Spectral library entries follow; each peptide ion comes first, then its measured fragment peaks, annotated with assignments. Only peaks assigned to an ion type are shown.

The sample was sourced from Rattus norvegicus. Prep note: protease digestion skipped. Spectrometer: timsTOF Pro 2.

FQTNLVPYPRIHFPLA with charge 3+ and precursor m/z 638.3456
259.10 11 b2-NH3
276.13 17 b2
300.19 10 y3
329.18 23 int(TNL)
447.25 14 y4
474.19 8 b4-NH3
733.90 12 b12++
768.92 17 y13++
800.44 11 b7
883.49 6 y15++
950.55 28 y8
1210.67 100 y10
1309.73 38 y11
1311.72 7 b11-H2O
1637.89 31 y14
Confidence: very strong, 99%